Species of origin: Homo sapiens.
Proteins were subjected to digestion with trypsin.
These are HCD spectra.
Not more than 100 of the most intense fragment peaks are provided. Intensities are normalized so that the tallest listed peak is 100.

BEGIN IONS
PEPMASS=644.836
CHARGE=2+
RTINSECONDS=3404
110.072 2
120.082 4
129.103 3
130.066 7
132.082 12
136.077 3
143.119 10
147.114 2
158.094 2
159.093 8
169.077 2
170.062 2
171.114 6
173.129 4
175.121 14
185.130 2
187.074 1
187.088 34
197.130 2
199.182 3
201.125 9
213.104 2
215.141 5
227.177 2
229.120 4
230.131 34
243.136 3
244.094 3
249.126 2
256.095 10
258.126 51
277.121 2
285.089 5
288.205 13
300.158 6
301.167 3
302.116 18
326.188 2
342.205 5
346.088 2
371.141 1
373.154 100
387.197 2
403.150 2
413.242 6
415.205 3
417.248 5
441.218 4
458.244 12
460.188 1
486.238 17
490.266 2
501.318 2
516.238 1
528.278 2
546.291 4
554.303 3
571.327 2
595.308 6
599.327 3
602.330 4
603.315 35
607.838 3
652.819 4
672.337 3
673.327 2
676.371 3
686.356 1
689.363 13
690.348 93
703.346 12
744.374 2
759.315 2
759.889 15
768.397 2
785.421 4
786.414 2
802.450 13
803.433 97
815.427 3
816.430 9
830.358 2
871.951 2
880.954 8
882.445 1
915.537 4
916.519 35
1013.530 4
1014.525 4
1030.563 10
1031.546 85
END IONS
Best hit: AWDILSGEQ(+0.98)LR
Confidence: confident
Alternative assignments: nothing close
PTMs: deamidation on Q9
Formula: C57H89N15O19
Explained intensity: 72%
Bonds covered: 9 of 10
Source protein: WD repeat-containing protein 86 (WDR86, Q86TI4)
Position in protein: 219-229
Measured neutral mass: 1287.657 Da
Order not fixed by the main ion series: A1-W2
Fragment ions:
  175.121 y1
  288.205 y2
  417.248 y3
  546.291 y4
  603.315 y5
  690.348 y6
  803.433 y7
  916.519 y8
  1031.546 y9
  258.126 b2
  373.154 b3
  486.238 b4
  599.327 b5
  686.356 b6
  158.094 y1-NH3
  528.278 y4-H2O
  672.337 y6-H2O
  673.327 y6-NH3
  785.421 y7-H2O
  1013.530 y9-H2O
  1014.525 y9-NH3
  230.131 a2
  458.244 a4
  571.327 a5
  173.129 internal-LS-CO
  187.074 internal-GE
  199.182 internal-IL-CO
  201.125 internal-LS
  215.141 internal-Q(+0.98)L-CO
  227.177 internal-IL
  229.120 internal-DI
  243.136 internal-Q(+0.98)L
  302.116 internal-WD
  342.205 internal-DIL
  403.150 internal-SGEQ(+0.98)
  159.093 immonium W